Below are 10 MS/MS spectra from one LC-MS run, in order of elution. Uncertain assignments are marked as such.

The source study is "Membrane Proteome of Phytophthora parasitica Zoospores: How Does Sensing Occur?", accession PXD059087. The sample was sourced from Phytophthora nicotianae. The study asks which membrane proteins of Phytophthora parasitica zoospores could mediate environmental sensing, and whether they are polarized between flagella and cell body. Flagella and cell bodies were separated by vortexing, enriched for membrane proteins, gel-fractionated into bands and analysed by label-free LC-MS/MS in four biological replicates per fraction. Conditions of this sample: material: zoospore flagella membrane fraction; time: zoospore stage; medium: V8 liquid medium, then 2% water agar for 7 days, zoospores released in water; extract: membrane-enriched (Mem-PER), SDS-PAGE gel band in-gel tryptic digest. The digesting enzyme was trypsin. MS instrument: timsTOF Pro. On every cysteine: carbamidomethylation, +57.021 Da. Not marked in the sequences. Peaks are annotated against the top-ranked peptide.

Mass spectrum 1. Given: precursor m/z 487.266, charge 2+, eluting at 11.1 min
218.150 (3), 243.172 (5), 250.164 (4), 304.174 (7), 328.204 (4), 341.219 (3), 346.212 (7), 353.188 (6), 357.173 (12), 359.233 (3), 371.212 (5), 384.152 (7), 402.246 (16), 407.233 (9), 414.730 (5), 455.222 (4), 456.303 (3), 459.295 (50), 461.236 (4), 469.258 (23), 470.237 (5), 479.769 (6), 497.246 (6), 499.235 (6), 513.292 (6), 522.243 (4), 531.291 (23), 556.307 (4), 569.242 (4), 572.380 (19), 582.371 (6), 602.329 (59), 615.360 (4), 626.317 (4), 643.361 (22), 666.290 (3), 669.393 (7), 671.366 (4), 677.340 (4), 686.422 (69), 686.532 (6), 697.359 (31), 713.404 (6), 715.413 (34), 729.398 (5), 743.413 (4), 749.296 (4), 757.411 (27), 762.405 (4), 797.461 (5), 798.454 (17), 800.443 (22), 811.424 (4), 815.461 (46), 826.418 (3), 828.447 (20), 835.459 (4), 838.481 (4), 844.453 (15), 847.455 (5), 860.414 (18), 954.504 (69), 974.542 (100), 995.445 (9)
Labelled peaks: 218.15 [y2] | 341.22 [int NII] | 346.21 [y3] | 384.15 [b4-H2O] | 459.30 [y4] | 572.38 [y5] | 669.39 [y6-NH3] | 686.42 [y6] | 797.46 [y7-H2O] | 815.46 [y7]
Candidate: GTENIIQAK
Reliability: 0.90
Modifications: none | Calculated monoisotopic mass: 972.5240 Da | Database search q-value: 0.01

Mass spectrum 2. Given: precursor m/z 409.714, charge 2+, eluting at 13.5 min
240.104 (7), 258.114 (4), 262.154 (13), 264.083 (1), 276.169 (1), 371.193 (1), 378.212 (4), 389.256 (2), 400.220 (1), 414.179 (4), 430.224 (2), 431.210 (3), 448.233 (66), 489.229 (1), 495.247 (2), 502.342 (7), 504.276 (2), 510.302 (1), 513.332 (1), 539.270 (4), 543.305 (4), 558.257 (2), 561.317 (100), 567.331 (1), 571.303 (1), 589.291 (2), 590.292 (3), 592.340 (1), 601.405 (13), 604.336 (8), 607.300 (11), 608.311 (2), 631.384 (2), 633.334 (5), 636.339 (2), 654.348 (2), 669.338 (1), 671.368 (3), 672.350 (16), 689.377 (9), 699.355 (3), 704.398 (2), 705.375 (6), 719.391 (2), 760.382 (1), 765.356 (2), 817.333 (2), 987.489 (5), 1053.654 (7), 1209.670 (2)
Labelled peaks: 262.15 [y2] | 371.19 [b4] | 430.22 [y3-H2O] | 431.21 [y3-NH3] | 448.23 [y3] | 539.27 [b5-H2O] | 543.31 [y4-H2O] | 561.32 [y4] | 671.37 [y6-H2O] | 672.35 [y6-NH3] | 689.38 [y6]
Candidate: EAGIWSR
Reliability: 0.40
Runners-up: EAGLWSR (prob. 0.35)
Mass alone cannot separate the I and L versions.

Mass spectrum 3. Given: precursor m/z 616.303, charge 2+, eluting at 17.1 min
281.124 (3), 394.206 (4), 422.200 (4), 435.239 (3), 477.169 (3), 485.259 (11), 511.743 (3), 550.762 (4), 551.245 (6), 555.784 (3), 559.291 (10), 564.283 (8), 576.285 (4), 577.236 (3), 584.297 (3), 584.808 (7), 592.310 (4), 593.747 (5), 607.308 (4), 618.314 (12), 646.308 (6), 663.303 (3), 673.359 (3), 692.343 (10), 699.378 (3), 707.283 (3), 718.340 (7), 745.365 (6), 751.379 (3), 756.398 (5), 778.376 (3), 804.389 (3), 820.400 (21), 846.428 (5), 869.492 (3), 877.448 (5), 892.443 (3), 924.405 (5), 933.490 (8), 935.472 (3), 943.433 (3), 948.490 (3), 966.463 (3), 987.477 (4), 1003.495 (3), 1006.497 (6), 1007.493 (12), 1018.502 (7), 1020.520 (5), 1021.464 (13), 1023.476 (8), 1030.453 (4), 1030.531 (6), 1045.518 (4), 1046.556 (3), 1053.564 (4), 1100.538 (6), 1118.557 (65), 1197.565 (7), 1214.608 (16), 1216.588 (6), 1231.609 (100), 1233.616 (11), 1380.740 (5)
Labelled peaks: nothing assigned
Candidate: no reliable match

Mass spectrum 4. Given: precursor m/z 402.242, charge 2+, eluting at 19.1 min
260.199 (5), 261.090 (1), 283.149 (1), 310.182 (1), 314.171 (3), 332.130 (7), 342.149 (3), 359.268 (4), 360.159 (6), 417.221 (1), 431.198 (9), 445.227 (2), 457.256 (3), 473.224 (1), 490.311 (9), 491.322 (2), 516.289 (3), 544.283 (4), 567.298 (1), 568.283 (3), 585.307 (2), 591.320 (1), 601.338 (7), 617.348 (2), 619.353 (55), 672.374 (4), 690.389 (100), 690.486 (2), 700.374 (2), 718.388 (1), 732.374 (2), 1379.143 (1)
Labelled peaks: 260.20 [y2] | 261.09 [int EM] | 310.18 [y5 2+] | 314.17 [b3] | 332.13 [int AEM] | 342.15 [int EMV-H2O] | 359.27 [y3] | 360.16 [int EMV] | 431.20 [int AEMV] | 490.31 [y4] | 516.29 [a5] | 544.28 [b5] | 601.34 [y5-H2O] | 619.35 [y5] | 672.37 [y6-H2O] | 690.39 [y6]
Candidate: LAEMVLK
Reliability: 0.95
Modifications: none | Calculated monoisotopic mass: 802.4623 Da | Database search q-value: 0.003

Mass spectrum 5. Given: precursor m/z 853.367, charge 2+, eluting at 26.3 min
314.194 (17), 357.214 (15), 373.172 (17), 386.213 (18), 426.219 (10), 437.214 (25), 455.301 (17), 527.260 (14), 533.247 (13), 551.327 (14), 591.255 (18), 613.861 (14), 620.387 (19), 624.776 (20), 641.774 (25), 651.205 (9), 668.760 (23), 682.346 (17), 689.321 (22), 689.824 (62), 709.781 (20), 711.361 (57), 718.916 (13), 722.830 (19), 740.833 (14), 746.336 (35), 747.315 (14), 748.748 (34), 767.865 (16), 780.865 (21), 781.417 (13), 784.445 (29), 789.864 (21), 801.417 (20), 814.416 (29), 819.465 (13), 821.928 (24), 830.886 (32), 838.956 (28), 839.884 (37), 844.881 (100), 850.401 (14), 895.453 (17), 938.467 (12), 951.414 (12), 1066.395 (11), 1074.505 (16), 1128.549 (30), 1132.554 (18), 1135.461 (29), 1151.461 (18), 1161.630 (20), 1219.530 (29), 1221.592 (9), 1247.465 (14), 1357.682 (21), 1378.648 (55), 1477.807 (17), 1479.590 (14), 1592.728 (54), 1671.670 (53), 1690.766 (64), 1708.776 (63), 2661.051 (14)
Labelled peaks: nothing assigned
Candidate: none found

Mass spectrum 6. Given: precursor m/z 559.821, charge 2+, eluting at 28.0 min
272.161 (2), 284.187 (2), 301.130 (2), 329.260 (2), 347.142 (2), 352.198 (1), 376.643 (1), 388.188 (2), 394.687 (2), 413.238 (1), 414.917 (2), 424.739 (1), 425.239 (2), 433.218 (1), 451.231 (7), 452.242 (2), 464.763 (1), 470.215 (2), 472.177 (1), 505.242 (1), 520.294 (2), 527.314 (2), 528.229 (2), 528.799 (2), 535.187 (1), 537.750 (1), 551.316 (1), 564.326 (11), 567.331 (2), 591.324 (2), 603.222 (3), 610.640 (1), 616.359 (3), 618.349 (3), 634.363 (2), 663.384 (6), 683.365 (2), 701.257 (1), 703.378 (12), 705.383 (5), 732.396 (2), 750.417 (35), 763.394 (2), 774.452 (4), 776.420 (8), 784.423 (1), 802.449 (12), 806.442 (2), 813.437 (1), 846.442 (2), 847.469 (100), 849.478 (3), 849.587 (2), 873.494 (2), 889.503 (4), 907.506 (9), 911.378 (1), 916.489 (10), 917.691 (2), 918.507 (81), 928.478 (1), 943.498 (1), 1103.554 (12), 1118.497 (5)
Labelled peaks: nothing assigned
Candidate: unknown

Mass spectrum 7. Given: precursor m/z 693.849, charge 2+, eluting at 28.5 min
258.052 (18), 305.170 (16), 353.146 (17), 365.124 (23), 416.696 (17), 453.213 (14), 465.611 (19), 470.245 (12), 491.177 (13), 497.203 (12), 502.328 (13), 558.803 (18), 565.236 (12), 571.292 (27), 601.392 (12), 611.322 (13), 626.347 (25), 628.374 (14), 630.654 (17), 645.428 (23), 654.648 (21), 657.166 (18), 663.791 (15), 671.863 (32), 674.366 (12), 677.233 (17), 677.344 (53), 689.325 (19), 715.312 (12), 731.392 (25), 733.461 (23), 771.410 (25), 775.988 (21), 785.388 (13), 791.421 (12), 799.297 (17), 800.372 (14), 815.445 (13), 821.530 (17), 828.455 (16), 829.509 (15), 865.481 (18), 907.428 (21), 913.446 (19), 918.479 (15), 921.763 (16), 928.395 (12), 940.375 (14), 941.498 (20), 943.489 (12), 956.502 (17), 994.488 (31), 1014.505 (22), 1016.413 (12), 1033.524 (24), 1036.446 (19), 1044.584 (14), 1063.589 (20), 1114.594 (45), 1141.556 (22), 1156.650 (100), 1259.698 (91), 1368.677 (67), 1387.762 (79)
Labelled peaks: nothing assigned
Candidate: not identified

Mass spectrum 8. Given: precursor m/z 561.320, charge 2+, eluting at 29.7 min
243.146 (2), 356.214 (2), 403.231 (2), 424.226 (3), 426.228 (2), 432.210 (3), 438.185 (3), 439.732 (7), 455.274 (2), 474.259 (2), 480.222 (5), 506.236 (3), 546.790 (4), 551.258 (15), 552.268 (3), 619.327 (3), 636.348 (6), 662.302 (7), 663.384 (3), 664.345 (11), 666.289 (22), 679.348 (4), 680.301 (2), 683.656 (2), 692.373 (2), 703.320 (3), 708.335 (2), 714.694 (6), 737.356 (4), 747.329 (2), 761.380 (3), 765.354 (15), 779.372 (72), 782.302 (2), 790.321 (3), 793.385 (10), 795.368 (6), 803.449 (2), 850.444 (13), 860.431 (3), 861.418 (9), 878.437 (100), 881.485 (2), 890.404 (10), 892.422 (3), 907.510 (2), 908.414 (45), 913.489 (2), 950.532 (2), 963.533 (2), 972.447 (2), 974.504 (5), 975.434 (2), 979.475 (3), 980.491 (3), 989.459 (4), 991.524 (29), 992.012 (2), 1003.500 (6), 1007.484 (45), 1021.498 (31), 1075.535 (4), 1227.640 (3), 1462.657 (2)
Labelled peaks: nothing assigned
Candidate: no peptide assigned

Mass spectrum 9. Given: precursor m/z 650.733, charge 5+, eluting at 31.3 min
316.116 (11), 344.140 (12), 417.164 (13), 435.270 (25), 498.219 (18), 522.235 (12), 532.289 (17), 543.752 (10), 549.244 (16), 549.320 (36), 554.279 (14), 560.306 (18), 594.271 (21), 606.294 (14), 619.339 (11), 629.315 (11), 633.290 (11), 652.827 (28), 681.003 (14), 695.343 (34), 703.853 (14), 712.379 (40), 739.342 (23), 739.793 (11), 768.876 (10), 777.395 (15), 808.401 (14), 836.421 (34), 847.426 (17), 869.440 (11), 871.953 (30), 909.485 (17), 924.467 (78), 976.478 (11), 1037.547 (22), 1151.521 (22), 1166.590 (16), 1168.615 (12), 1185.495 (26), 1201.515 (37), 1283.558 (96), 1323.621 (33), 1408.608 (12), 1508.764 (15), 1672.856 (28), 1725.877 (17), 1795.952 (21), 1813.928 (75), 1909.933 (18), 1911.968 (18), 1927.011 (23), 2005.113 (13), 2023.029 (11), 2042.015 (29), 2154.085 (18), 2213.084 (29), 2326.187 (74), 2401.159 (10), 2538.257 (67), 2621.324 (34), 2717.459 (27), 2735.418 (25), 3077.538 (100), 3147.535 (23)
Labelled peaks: 316.12 [int ADE] | 417.16 [b4] | 435.27 [y3] | 498.22 [b5-H2O] | 532.29 [y4-NH3] | 549.32 [y4] | 629.32 [b6] | 695.34 [b20 3+] | 712.38 [y5] | 777.40 [y13-NH3 2+] | 808.40 [b23 3+] | 836.42 [y14 2+] | 871.95 [y15 2+] | 924.47 [y7] | 1037.55 [y8] | 1166.59 [y9] | 1323.62 [b12] | 1725.88 [y15-NH3] | 1813.93 [y16] | 1927.01 [y17] | 2213.08 [b21] | 2326.19 [b22] | 2538.26 [b24] | 2621.32 [y23] | 3077.54 [y27]
Candidate: TADEVINDKEHALAATGPIHELPDYNFIR
Reliability: 0.99
Modifications: none | Calculated monoisotopic mass: 3248.6102 Da | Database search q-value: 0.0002

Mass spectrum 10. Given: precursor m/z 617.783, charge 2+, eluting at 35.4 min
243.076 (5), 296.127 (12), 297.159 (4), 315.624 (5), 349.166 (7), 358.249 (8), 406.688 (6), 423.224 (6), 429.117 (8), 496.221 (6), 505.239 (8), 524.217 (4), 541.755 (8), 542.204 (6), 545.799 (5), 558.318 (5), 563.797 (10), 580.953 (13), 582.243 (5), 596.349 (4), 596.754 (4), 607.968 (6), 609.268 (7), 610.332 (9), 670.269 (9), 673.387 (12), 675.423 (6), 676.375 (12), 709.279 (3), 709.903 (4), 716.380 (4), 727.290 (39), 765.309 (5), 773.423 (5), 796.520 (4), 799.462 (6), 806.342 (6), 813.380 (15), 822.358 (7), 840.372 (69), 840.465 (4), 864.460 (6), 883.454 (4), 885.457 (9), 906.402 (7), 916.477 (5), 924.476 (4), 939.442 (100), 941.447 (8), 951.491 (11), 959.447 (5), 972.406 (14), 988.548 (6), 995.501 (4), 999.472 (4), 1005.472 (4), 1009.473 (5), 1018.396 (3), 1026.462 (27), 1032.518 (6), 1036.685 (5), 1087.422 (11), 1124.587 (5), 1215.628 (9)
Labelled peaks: nothing assigned
Candidate: not identified